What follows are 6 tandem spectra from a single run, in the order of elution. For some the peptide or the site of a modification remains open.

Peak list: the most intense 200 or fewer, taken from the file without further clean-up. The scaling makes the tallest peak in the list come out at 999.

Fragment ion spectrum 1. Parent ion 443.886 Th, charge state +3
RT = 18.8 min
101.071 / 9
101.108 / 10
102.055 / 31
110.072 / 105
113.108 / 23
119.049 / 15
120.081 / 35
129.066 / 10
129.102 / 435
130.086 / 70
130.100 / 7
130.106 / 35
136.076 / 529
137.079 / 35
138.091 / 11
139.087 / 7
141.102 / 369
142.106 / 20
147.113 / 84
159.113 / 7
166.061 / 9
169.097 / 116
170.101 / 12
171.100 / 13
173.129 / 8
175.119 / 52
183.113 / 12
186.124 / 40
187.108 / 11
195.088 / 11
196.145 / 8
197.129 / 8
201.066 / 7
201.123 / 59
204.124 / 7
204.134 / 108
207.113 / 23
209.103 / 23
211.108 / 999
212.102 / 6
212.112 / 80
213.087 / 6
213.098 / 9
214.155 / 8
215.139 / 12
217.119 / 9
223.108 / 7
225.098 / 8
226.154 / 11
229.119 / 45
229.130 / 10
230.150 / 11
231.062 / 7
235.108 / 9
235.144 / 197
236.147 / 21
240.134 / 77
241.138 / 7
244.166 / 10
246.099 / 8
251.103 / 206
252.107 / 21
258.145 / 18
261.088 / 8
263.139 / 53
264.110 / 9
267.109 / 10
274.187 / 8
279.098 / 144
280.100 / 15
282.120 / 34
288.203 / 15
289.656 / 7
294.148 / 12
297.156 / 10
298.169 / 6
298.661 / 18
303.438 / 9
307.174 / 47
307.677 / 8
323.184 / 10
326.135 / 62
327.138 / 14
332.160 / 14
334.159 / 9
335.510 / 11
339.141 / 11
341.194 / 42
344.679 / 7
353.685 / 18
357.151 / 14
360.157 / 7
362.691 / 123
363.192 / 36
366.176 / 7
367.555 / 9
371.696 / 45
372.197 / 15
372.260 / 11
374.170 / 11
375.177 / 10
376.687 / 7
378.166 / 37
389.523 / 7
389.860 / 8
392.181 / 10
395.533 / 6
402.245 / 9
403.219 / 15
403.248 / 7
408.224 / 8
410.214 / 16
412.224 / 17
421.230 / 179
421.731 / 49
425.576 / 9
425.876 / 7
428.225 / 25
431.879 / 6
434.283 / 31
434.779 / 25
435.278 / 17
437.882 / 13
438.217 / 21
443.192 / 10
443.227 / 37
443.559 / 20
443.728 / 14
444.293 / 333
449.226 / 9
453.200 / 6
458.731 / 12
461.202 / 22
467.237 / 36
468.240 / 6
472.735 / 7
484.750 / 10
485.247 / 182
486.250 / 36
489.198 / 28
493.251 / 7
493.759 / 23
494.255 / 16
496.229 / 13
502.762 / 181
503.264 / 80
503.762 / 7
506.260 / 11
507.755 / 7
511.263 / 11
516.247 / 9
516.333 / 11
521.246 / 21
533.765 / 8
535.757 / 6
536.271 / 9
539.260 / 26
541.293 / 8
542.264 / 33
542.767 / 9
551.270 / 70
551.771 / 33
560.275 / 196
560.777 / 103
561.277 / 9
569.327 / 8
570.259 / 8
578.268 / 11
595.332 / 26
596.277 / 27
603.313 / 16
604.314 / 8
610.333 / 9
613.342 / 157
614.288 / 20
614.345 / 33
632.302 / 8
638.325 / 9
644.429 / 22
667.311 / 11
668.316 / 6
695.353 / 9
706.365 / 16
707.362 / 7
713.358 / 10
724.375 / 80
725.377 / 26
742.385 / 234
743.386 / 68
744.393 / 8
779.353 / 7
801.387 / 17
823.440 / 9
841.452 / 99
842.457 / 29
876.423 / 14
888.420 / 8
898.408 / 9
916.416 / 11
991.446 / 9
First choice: IN(-17.03)DYVEKGSHGK (prob. 75%)
Assigned peaks: {"147.113": "y(1)", "204.134": "y(2)", "341.194": "y(3)", "171.100": "y(3)++", "428.225": "y(4)", "485.247": "y(5)", "613.342": "y(6)", "307.174": "y(6)++", "742.385": "y(7)", "371.696": "y(7)++", "841.452": "y(8)", "421.230": "y(8)++", "502.762": "y(9)++", "335.510": "y(9)+++", "560.275": "y(10)++", "211.108": "b(2)", "326.135": "b(3)", "489.198": "b(4)", "129.102": "y(1)-H2O", "130.086": "y(1)-NH3", "186.124": "y(2)-H2O", "187.108": "y(2)-NH3", "323.184": "y(3)-H2O", "410.214": "y(4)-H2O", "467.237": "y(5)-H2O", "595.332": "y(6)-H2O", "298.169": "y(6)-H2O++", "298.661": "y(6)-NH3++", "724.375": "y(7)-H2O", "362.691": "y(7)-H2O++", "823.440": "y(8)-H2O", "412.224": "y(8)-H2O++", "493.759": "y(9)-H2O++", "551.270": "y(10)-H2O++", "570.259": "b(5)-H2O", "183.113": "a(2)", "461.202": "a(4)", "437.882": "prec-H2O+++", "195.088": "int. HG", "201.123": "int. VE-CO", "225.098": "int. SH", "229.119": "int. VE", "230.150": "int. EK-CO", "235.144": "int. YV-CO", "240.134": "int. EK-H2O", "251.103": "int. DY-CO", "258.145": "int. EK", "263.139": "int. YV", "264.110": "int. GSH-H2O", "279.098": "int. DY", "282.120": "int. GSH", "339.141": "int. GSHG", "374.170": "int. YVE-H2O", "378.166": "int. DYV", "392.181": "int. YVE", "101.108": "Imm-K", "102.055": "Imm-E", "110.072": "Imm-H", "136.076": "Imm-Y", "130.106": "y(1)-H2O iso1", "137.079": "Imm-Y iso1", "212.112": "b(2) iso1", "236.147": "int. YV-CO iso1", "241.138": "int. EK-H2O iso1", "252.107": "int. DY-CO iso1", "280.100": "int. DY iso1", "307.677": "y(6)++ iso1", "327.138": "b(3) iso1", "363.192": "y(7)-H2O++ iso1", "372.197": "y(7)++ iso1", "421.731": "y(8)++ iso1", "438.217": "prec-H2O+++ iso1", "468.240": "y(5)-H2O iso1", "486.250": "y(5) iso1", "503.264": "y(9)++ iso1", "503.762": "y(9)++ iso2", "551.771": "y(10)-H2O++ iso1", "560.777": "y(10)++ iso1", "561.277": "y(10)++ iso2", "614.345": "y(6) iso1", "725.377": "y(7)-H2O iso1", "743.386": "y(7) iso1", "744.393": "y(7) iso2", "842.457": "y(8) iso1"}

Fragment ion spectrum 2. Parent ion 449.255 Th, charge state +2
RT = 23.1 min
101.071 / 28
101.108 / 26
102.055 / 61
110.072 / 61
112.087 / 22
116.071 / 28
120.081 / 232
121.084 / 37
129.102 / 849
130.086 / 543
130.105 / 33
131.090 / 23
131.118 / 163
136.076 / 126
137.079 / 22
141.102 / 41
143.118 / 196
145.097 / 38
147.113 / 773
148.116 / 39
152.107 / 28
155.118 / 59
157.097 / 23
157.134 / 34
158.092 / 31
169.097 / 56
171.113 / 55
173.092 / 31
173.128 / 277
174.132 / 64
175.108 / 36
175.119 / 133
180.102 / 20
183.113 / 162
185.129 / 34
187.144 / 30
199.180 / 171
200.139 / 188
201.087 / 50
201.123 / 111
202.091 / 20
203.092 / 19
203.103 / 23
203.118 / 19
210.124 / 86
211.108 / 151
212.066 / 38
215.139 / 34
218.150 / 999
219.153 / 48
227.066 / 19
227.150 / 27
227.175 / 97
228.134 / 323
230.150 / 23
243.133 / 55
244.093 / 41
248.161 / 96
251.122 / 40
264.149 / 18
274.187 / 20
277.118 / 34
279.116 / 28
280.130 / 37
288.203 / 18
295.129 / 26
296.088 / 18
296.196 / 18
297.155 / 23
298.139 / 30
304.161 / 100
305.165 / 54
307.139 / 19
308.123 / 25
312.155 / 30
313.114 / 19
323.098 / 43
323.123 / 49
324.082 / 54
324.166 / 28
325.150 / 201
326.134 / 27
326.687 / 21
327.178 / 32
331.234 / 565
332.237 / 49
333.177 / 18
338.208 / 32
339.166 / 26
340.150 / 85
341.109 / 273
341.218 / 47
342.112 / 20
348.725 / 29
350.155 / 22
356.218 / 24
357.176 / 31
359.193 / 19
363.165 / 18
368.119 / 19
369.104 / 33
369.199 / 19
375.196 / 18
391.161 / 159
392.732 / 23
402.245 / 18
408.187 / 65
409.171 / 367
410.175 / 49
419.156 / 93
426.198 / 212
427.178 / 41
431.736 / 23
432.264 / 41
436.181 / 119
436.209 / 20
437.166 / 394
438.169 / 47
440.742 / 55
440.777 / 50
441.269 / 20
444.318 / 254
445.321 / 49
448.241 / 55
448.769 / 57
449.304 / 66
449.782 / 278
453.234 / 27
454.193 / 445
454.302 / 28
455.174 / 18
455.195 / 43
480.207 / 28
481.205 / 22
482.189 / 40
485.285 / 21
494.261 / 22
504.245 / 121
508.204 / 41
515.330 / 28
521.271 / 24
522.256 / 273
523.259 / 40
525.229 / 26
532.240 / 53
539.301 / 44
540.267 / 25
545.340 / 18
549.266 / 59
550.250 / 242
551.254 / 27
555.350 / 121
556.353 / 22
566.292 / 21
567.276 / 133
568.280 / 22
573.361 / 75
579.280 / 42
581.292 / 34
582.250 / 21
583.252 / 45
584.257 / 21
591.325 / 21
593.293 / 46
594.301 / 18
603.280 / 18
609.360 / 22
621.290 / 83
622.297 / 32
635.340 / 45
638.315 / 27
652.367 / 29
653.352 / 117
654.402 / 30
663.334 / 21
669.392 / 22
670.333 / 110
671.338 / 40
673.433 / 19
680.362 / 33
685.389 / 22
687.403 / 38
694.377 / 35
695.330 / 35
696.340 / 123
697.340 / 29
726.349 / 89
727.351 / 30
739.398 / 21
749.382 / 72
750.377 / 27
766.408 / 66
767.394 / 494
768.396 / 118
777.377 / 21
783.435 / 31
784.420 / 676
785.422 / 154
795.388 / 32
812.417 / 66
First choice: LNN(-17.03)ELLAK (prob. 75%)
Assigned peaks: {"147.113": "y(1)", "218.150": "y(2)", "331.234": "y(3)", "444.318": "y(4)", "573.361": "y(5)", "784.420": "y(7)", "228.134": "b(2)", "325.150": "b(3)", "454.193": "b(4)", "567.276": "b(5)", "680.362": "b(6)", "129.102": "y(1)-H2O", "130.086": "y(1)-NH3", "201.123": "y(2)-NH3", "555.350": "y(5)-H2O", "652.367": "y(6)-H2O", "653.352": "y(6)-NH3", "326.687": "y(6)-H2O++", "327.178": "y(6)-NH3++", "766.408": "y(7)-H2O", "767.394": "y(7)-NH3", "210.124": "b(2)-H2O", "211.108": "b(2)-NH3", "307.139": "b(3)-H2O", "308.123": "b(3)-NH3", "436.181": "b(4)-H2O", "437.166": "b(4)-NH3", "549.266": "b(5)-H2O", "550.250": "b(5)-NH3", "663.334": "b(6)-NH3", "200.139": "a(2)", "297.155": "a(3)", "426.198": "a(4)", "440.742": "prec-NH3++", "157.134": "int. LA-CO", "185.129": "int. LA", "199.180": "int. LL-CO", "212.066": "int. NN(-17.03)", "215.139": "int. EL-CO", "227.066": "int. N(-17.03)E", "227.175": "int. LL", "243.133": "int. EL", "323.098": "int. NN(-17.03)E-H2O", "338.208": "int. ELL-H2O", "340.150": "int. N(-17.03)EL", "341.109": "int. NN(-17.03)E", "356.218": "int. ELL", "453.234": "int. N(-17.03)ELL", "101.108": "Imm-K", "102.055": "Imm-E", "130.105": "y(1)-H2O iso1", "131.090": "y(1)-NH3 iso1", "148.116": "y(1) iso1", "219.153": "y(2) iso1", "332.237": "y(3) iso1", "342.112": "int. NN(-17.03)E iso1", "438.169": "b(4)-NH3 iso1", "445.321": "y(4) iso1", "455.195": "b(4) iso1", "551.254": "b(5)-NH3 iso1", "556.353": "y(5)-H2O iso1", "568.280": "b(5) iso1", "768.396": "y(7)-NH3 iso1", "785.422": "y(7) iso1"}

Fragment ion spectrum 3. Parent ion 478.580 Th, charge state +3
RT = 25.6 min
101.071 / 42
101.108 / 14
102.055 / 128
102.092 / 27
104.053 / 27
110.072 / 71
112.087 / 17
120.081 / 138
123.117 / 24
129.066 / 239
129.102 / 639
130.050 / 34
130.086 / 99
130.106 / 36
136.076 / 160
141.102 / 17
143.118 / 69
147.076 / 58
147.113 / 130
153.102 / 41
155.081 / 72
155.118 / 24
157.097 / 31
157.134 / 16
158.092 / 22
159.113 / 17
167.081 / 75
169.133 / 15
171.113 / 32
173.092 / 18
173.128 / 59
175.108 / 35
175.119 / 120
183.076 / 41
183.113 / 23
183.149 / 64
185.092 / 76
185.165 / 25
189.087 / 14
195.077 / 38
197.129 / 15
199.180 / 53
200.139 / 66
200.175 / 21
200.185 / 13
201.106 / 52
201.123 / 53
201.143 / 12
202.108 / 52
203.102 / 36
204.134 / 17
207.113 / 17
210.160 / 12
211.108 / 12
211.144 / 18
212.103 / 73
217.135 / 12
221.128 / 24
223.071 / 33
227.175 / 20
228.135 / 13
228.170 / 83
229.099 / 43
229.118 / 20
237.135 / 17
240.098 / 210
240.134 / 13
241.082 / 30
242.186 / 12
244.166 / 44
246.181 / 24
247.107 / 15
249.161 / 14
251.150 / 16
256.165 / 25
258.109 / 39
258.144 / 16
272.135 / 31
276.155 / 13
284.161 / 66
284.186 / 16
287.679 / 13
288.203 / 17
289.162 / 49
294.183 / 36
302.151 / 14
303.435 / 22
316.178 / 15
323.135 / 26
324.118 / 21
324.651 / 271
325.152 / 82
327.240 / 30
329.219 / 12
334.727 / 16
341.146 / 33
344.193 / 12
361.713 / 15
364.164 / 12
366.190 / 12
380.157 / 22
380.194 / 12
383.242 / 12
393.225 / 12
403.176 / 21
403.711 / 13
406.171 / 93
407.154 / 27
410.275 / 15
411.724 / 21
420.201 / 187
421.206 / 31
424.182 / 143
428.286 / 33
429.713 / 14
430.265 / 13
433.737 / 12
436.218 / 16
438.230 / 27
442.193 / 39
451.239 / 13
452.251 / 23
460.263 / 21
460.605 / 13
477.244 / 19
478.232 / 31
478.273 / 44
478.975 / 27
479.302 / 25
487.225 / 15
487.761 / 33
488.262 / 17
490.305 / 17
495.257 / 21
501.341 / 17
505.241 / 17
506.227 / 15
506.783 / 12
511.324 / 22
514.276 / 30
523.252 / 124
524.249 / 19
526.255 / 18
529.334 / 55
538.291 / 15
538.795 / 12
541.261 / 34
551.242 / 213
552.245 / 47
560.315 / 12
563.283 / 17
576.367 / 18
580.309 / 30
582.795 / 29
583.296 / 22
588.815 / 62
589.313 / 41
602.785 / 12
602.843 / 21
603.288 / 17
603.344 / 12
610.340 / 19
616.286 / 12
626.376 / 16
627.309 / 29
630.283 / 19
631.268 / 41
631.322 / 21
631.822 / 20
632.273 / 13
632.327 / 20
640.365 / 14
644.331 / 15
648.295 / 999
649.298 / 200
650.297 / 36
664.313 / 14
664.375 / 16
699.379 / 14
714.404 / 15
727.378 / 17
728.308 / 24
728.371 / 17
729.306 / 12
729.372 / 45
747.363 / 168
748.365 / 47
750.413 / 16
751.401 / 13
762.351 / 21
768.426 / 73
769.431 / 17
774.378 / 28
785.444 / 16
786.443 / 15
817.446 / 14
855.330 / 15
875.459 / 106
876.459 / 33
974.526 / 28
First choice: EQTTVKVPMMNR (prob. 99%)
Assigned peaks: {"175.119": "y(1)", "289.162": "y(2)", "420.201": "y(3)", "551.242": "y(4)", "648.295": "y(5)", "324.651": "y(5)++", "747.363": "y(6)", "875.459": "y(7)", "438.230": "y(7)++", "974.526": "y(8)", "538.291": "y(9)++", "588.815": "y(10)++", "258.109": "b(2)", "158.092": "y(1)-NH3", "272.135": "y(2)-NH3", "403.176": "y(3)-NH3", "631.268": "y(5)-NH3", "644.331": "y(11)-NH3++", "240.098": "b(2)-H2O", "241.082": "b(2)-NH3", "341.146": "b(3)-H2O", "442.193": "b(4)-H2O", "541.261": "b(5)-H2O", "768.426": "b(7)-H2O", "433.737": "b(8)-NH3++", "102.055": "a(1)", "169.133": "int. VP-CO", "173.128": "int. TV-CO", "175.108": "int. TT-CO", "183.113": "int. TV-H2O", "185.092": "int. TT-H2O", "197.129": "int. VP", "200.175": "int. VK-CO", "201.106": "int. PM-CO", "201.123": "int. TV", "203.102": "int. TT", "228.170": "int. VK", "229.099": "int. PM", "327.240": "int. VKV", "329.219": "int. TVK", "428.286": "int. TVKV", "430.265": "int. TTVK", "101.071": "Imm-Q", "101.108": "Imm-K", "104.053": "Imm-M", "112.087": "Imm-R-NH3", "325.152": "y(5)++ iso1", "421.206": "y(3) iso1", "538.795": "y(9)++ iso1", "552.245": "y(4) iso1", "589.313": "y(10)++ iso1", "632.273": "y(5)-NH3 iso1", "649.298": "y(5) iso1", "650.297": "y(5) iso2", "748.365": "y(6) iso1", "769.431": "b(7)-H2O iso1", "876.459": "y(7) iso1"}

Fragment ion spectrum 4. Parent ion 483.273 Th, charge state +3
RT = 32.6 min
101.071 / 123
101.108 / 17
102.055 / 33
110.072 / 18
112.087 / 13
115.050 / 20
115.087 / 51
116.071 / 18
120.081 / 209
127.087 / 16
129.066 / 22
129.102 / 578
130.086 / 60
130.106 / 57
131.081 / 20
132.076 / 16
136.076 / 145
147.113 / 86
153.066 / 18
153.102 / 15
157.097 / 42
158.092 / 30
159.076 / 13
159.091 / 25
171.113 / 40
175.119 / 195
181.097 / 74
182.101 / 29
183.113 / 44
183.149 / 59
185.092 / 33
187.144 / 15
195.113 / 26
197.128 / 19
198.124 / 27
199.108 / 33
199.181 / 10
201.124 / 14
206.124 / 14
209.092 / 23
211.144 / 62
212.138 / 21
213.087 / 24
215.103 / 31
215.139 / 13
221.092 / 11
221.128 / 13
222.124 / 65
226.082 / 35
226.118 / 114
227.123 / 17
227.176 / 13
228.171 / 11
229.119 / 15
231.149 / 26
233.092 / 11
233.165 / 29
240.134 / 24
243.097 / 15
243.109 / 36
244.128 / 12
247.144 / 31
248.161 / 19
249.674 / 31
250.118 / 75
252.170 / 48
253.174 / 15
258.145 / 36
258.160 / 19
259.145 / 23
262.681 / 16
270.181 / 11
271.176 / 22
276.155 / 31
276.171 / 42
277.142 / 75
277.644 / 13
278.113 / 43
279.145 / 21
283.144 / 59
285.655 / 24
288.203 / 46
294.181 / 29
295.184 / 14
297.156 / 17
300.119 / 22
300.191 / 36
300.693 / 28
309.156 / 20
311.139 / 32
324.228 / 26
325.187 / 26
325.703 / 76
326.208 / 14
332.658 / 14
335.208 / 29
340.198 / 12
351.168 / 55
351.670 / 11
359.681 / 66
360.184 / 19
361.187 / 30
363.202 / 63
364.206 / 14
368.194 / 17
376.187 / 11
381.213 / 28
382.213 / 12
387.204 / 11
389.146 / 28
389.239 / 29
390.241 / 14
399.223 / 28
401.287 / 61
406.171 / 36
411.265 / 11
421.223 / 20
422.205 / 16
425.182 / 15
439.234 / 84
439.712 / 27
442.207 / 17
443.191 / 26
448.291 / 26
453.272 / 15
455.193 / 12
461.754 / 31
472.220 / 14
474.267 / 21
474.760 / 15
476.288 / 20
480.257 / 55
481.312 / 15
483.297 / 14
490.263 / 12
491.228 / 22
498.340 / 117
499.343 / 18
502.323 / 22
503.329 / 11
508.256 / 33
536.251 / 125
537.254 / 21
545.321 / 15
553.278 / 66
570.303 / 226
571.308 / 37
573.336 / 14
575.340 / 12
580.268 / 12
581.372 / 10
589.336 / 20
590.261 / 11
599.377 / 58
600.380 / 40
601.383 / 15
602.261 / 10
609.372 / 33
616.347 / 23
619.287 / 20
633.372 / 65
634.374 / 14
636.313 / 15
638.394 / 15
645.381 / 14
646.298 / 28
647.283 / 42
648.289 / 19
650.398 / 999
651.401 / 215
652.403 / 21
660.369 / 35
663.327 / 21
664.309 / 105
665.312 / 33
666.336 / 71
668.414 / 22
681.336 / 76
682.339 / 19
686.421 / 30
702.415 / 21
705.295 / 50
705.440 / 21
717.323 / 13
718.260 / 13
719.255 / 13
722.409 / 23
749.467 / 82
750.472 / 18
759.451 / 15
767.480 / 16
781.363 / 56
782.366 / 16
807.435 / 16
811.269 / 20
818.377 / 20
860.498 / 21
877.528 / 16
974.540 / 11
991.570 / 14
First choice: KFYNQVS(-18.01)TPLLR (prob. 75%); else KFYNQVST(-18.01)PLLR (prob. 10%)
The fragments leave the site open.
Assigned peaks (top candidate): {"175.119": "y(1)", "288.203": "y(2)", "401.287": "y(3)", "498.340": "y(4)", "249.674": "y(4)++", "668.414": "y(6)", "767.480": "y(7)", "276.171": "b(2)", "439.234": "b(3)", "553.278": "b(4)", "277.142": "b(4)++", "681.336": "b(5)", "158.092": "y(1)-NH3", "271.176": "y(2)-NH3", "481.312": "y(4)-NH3", "581.372": "y(5)-H2O", "650.398": "y(6)-H2O", "325.703": "y(6)-H2O++", "749.467": "y(7)-H2O", "877.528": "y(8)-H2O", "991.570": "y(9)-H2O", "258.160": "b(2)-H2O", "259.145": "b(2)-NH3", "421.223": "b(3)-H2O", "422.205": "b(3)-NH3", "536.251": "b(4)-NH3", "663.327": "b(5)-H2O", "664.309": "b(5)-NH3", "332.658": "b(5)-NH3++", "101.108": "a(1)", "171.113": "int. TP-CO", "181.097": "int. TP-H2O", "183.149": "int. PL-CO", "199.108": "int. TP", "199.181": "int. LL-CO", "211.144": "int. PL", "227.176": "int. LL", "243.109": "int. NQ", "250.118": "int. YN-CO", "278.113": "int. YN", "279.145": "int. QVS(-18.01)-H2O", "283.144": "int. FY-CO", "297.156": "int. QVS(-18.01)", "311.139": "int. FY", "324.228": "int. PLL", "381.213": "int. S(-18.01)TPL", "406.171": "int. YNQ", "425.182": "int. FYN", "101.071": "Imm-Q", "112.087": "Imm-R-NH3", "120.081": "Imm-F", "136.076": "Imm-Y", "277.644": "b(4)++ iso1", "326.208": "y(6)-H2O++ iso1", "382.213": "int. S(-18.01)TPL iso1", "499.343": "y(4) iso1", "537.254": "b(4)-NH3 iso1", "651.401": "y(6)-H2O iso1", "652.403": "y(6)-H2O iso2", "665.312": "b(5)-NH3 iso1", "682.339": "b(5) iso1", "750.472": "y(7)-H2O iso1"}

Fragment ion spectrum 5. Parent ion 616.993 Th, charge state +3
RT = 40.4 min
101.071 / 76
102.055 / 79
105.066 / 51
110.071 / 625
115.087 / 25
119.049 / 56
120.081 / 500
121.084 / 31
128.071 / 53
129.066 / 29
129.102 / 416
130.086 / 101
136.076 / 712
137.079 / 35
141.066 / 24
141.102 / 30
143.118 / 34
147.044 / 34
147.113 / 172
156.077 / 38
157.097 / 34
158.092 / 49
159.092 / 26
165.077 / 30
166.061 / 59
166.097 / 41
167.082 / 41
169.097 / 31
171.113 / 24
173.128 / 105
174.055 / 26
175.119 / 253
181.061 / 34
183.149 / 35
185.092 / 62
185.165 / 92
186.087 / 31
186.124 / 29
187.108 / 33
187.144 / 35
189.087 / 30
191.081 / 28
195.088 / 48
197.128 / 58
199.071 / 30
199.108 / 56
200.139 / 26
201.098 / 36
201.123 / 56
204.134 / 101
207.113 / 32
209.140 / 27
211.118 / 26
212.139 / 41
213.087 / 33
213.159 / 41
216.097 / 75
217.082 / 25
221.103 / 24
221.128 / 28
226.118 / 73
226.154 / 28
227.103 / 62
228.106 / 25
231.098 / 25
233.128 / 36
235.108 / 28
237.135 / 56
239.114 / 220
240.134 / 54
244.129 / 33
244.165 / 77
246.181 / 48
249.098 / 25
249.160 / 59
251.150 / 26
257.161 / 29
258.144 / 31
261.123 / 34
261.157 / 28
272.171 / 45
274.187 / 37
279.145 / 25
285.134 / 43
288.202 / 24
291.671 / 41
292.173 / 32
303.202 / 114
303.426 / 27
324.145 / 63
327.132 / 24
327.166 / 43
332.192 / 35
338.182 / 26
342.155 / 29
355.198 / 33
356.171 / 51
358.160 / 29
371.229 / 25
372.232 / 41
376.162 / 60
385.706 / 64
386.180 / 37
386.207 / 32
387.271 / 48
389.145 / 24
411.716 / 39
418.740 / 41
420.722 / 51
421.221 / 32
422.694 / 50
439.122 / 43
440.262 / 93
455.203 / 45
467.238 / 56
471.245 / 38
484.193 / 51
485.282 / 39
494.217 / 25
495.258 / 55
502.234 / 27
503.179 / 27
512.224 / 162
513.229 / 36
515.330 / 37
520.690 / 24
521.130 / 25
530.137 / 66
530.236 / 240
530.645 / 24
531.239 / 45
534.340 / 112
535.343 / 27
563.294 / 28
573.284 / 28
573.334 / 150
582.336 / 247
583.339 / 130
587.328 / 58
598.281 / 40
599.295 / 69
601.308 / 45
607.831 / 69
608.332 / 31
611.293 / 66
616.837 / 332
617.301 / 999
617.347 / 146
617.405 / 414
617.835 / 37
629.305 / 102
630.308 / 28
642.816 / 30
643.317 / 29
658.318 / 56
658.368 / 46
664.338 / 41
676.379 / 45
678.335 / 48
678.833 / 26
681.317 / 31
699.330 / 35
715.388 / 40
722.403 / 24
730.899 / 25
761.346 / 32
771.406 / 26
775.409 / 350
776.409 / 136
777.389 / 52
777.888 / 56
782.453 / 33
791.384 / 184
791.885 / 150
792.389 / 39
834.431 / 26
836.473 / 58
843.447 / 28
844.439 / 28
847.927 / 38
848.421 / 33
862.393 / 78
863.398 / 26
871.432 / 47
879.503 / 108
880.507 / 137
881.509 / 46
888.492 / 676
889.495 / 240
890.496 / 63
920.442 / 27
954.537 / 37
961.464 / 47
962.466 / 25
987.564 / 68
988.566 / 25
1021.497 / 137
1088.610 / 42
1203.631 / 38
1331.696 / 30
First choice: YPEKQDTVID(-18.01)GSFIVR (prob. 35%); else YPEKQDTVLD(-18.01)GSFIVR (prob. 35%); else YPEKQDTVIDGS(-18.01)FIVR (prob. 20%)
Assigned peaks (top candidate): {"175.119": "y(1)", "274.187": "y(2)", "387.271": "y(3)", "534.340": "y(4)", "775.409": "y(7)", "888.492": "y(8)", "987.564": "y(9)", "1088.610": "y(10)", "1203.631": "y(11)", "1331.696": "y(12)", "843.447": "y(15)++", "261.123": "b(2)", "761.346": "b(6)", "862.393": "b(7)", "961.464": "b(8)", "658.318": "b(12)++", "158.092": "y(1)-NH3", "257.161": "y(2)-NH3", "485.282": "y(9)-H2O++", "422.694": "b(7)-H2O++", "233.128": "a(2)", "355.198": "int. PEK", "389.145": "int. D(-18.01)GSF", "598.281": "int. PEKQD", "699.330": "int. PEKQDT", "101.071": "Imm-Q", "102.055": "Imm-E", "120.081": "Imm-F", "136.076": "Imm-Y", "121.084": "Imm-F iso1", "137.079": "Imm-Y iso1", "535.343": "y(4) iso1", "776.409": "y(7) iso1", "863.398": "b(7) iso1", "889.495": "y(8) iso1", "890.496": "y(8) iso2", "962.466": "b(8) iso1", "988.566": "y(9) iso1"}

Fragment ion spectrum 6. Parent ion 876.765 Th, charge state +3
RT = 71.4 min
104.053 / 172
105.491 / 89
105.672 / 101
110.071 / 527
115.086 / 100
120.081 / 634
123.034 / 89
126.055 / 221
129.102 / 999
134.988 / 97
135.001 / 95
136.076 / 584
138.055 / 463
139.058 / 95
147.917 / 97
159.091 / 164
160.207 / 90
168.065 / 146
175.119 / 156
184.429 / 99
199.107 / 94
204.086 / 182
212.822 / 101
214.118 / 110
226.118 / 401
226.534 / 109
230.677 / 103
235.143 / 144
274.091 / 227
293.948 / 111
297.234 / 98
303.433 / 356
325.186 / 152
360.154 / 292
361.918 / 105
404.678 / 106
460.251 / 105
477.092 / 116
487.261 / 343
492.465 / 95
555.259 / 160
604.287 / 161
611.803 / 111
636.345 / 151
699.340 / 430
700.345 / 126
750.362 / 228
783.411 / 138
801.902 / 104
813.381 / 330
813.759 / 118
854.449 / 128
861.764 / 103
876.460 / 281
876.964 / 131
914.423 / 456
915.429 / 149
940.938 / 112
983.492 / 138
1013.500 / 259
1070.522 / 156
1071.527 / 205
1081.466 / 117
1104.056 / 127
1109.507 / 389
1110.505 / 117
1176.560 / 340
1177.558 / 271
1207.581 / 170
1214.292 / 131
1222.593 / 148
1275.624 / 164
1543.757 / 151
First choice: (+27.99)-FFKPAMPFDLMVYVTNPDGSPAR (prob. 50%)
Assigned peaks: {"175.119": "y(1)", "487.261": "y(5)", "699.340": "y(7)", "813.381": "y(8)", "914.423": "y(9)", "1013.500": "y(10)", "1176.560": "y(11)", "1275.624": "y(12)", "226.118": "b(3)++", "750.362": "b(6)", "1109.507": "b(9)", "555.259": "b(9)++", "1222.593": "b(10)", "611.803": "b(10)++", "360.154": "int. PFD", "104.053": "Imm-M", "120.081": "Imm-F", "136.076": "Imm-Y", "700.345": "y(7) iso1", "915.429": "y(9) iso1", "1110.505": "b(9) iso1", "1177.558": "y(11) iso1"}

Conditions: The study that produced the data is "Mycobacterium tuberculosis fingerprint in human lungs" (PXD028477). Species in the dataset: Homo sapiens and Mycobacterium tuberculosis H37Rv. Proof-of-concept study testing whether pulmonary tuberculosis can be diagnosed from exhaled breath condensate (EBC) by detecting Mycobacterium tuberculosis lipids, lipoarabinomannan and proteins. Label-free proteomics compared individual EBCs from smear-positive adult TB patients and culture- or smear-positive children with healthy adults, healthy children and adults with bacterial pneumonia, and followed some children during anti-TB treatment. Experimental condition: material: exhaled breath condensate; extract: total protein, trypsin digest. The digest was prepared with trypsin. Run on Q Exactive HF-X.